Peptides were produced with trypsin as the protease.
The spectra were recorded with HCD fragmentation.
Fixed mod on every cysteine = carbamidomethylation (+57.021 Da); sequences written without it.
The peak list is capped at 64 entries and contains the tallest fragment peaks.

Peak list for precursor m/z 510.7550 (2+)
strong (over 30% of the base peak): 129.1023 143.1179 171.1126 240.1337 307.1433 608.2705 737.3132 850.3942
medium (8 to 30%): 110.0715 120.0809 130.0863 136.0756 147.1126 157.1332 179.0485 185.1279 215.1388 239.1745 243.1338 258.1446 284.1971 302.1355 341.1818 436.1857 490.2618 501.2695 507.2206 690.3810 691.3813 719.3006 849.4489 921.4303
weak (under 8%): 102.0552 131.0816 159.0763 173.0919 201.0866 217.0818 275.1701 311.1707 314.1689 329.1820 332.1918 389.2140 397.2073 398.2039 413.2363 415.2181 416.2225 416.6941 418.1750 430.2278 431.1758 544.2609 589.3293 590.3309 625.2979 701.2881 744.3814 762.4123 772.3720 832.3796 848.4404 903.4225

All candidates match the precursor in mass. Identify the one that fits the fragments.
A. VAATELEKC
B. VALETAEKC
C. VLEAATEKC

Best fit: B

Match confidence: 99%
Peak assignments: {"imm. E": 102.0552, "a2+": 143.1179, "int. AL-CO": 157.1332, "b2+": 171.1126, "int. TA": 173.0919, "y1+": 179.0485, "int. AL": 185.1279, "int. AE": 201.0866, "int. LE-CO": 215.1388, "int. EK-H2O": 240.1337, "int. LE": 243.1338, "int. EK": 258.1446, "b3+": 284.1971, "int. ETA": 302.1355, "y2+": 307.1433, "int. AEK-H2O": 311.1707, "int. ALE": 314.1689, "int. AEK": 329.1820, "b4+": 413.2363, "int. ALET": 415.2181, "y7-H2O++": 416.6941, "y3-H2O+": 418.1750, "int. TAEK": 430.2278, "int. ETAE": 431.1758, "y3+": 436.1857, "y4+": 507.2206, "y5+": 608.2705, "y6-H2O+": 719.3006, "y6+": 737.3132, "y7-H2O+": 832.3796, "y7+": 850.3942, "y8-H2O+": 903.4225, "y8+": 921.4303}